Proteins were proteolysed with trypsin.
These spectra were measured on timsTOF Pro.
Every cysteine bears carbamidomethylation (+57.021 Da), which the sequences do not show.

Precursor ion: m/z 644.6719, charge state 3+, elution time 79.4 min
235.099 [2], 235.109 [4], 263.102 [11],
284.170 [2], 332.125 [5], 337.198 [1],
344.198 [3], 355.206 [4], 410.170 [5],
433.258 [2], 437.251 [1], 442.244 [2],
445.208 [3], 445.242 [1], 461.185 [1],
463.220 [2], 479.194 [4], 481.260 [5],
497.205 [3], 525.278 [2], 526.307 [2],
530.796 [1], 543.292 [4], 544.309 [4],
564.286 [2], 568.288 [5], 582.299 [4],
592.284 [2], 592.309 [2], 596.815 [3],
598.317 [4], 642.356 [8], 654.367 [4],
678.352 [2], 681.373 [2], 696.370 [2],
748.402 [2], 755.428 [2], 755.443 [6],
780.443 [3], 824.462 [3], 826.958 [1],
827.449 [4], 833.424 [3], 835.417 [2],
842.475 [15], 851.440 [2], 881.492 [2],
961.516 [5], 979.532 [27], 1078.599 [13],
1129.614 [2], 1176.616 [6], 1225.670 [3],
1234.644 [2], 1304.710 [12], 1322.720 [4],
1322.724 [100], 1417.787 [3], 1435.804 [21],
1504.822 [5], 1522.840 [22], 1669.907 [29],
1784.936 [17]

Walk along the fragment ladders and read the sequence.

The precursor appears at m/z 644.6719 with charge 3+; its neutral mass is 1930.994 Da.

y-ion ladder, read starting at the C-terminus, from H2O plus a proton (19.018):
y2 284.170: +265.152 = a mass that would fit H + K
y3 355.206: +71.036 = A
y4 442.244: +87.038 = S
y5 543.292: +101.048 = T
y6 642.356: +99.064 = V
y7 755.443: +113.087 = L/I
y8 842.475: +87.032 = S
y9 979.532: +137.057 = H
y10 1078.599: +99.067 = V
y11 1225.670: +147.071 = F
y12 1322.720: +97.050 = P
y13 1435.804: +113.084 = L/I
y14 1522.840: +87.036 = S
y15 1669.907: +147.067 = F
y16 1784.936: +115.029 = D
Taking the last y ion from MH+ leaves 147.07 = F

b series from the N-terminal end, starting value H+ (1.007):
b2 263.102: +262.095 = a mass that would fit D + F, or M + M
b3 410.170: +147.068 = F
b4 497.205: +87.035 = S

These steps get as far as FDFSLPFVHSLVTSA[265.152 Da], leaving the gaps open. Read L as L or I.

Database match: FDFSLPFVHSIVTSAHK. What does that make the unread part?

265.152 Da is HK, whose residues add up to 265.154.
Total: 1930.994 Da calculated, 1930.994 Da from the precursor.

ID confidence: 99%
Fragment matches: 235.109 a2 | 263.102 b2 | 284.170 y2 | 337.198 y3-H2O | 344.198 internal-PFV | 355.206 y3 | 410.170 b3 | 437.251 internal-VHSI | 442.244 y4 | 445.242 internal-FSLP | 463.220 internal-DFSL | 479.194 b4-H2O | 481.260 y9-H2O^2+ | 497.205 b4 | 525.278 y5-H2O | 530.796 y10-H2O^2+ | 543.292 y5 | 568.288 internal-PFVHS | 592.284 b5-H2O | 642.356 y6 | 681.373 internal-PFVHSI | 755.443 y7 | 824.462 y8-H2O | 842.475 y8 | 961.516 y9-H2O | 979.532 y9 | 1078.599 y10 | 1225.670 y11 | 1304.710 y12-H2O | 1322.720 y12 | 1417.787 y13-H2O | 1435.804 y13 | 1504.822 y14-H2O | 1522.840 y14 | 1669.907 y15 | 1784.936 y16